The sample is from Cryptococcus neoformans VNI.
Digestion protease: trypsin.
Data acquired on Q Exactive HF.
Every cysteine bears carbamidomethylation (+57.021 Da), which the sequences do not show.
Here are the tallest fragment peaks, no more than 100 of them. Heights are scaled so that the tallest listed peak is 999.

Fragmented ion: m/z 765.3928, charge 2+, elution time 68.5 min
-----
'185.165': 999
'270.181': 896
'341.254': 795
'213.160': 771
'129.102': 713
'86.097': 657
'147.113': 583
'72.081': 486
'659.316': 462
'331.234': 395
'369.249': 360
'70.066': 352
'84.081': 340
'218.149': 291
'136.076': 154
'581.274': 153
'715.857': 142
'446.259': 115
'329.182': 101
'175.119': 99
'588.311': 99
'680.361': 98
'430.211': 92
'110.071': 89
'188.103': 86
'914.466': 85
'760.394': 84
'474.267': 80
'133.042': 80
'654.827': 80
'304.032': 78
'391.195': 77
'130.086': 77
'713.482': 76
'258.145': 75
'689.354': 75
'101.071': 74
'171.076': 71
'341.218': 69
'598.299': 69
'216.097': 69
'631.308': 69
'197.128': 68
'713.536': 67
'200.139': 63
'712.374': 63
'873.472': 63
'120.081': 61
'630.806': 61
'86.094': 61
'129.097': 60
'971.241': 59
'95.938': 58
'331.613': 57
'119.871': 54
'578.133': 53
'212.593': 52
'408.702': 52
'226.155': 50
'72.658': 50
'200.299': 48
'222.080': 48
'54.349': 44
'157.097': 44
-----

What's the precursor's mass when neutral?
With 1.00728 as the proton mass, (m/z − 1.00728) × 2 = 1528.771 Da.

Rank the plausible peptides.
VLGVCSPHSFDLAK
Estimated confidence: 99%
Other contenders: none found

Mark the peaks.
185.165 is a2+, 270.181 is b3+, 341.254 is a4+, 213.160 is b2+, 129.102 is y1-H2O+, 86.097 is Imm-L/I, 147.113 is y1+, 72.081 is Imm-V, 659.316 is y12++, 331.234 is y3+, 369.249 is b4+, 70.066 is Imm-P, 84.081 is Imm-K-NH3, 218.149 is y2+, 581.274 is y10++, 715.857 is y13++, 446.259 is y4+, 680.361 is y6+, 430.211 is internal-LGVC, 110.071 is Imm-H, 914.466 is y8+, 133.042 is Imm-C(cam), 130.086 is y1-NH3+, 598.299 is b6-H2O+, 631.308 is y11++ isotope, 200.139 is y2-H2O+, 120.081 is Imm-F, 630.806 is y11++, 157.097 is internal-GV
Likely also present: KPVSAVCHGPGAFILATNPTTR/3 at m/z 765.41, with 175.119 is y1+, 226.155 is b2+, 474.267 is y4+, 588.311 is y5+, 689.354 is y6+, 760.394 is y7+